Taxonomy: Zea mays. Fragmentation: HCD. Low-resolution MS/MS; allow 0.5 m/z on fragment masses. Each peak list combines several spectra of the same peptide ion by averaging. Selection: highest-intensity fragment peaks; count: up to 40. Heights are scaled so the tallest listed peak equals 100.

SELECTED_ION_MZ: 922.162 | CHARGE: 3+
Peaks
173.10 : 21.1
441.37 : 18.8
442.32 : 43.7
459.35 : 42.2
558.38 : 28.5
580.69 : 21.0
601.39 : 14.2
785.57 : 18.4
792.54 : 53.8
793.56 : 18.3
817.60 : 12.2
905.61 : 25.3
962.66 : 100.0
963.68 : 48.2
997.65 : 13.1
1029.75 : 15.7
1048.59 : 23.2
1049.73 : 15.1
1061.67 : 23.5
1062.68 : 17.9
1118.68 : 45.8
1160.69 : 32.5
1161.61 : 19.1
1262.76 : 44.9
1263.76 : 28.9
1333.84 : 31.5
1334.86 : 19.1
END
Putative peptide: FDGTGKPMNVLVTAASGGVGLYAVQLAK
Confidence: 90%
Other candidates: nothing close
PTMs: none | Chemical formula: C124H202N32O37S | Monoisotopic mass: 2763.4629 Da | Stretches of unproven order: F1-L11, V12-A14, S16-G17, Y22-A23, Q25-K28
Fragment ions:
* 441.37 = y4-H2O
* 442.32 = y4-NH3
* 459.35 = y4
* 558.38 = y5
* 580.69 = b11^2
* 792.54 = y7
* 793.56 = y7 13C
* 905.61 = y8
* 962.66 = y9
* 963.68 = y9 13C
* 1061.67 = y10
* 1062.68 = y10 13C
* 1118.68 = y11
* 1160.69 = b11
* 1161.61 = b11 13C
* 1262.76 = y13
* 1263.76 = y13 13C
* 1333.84 = y14
* 1334.86 = y14 13C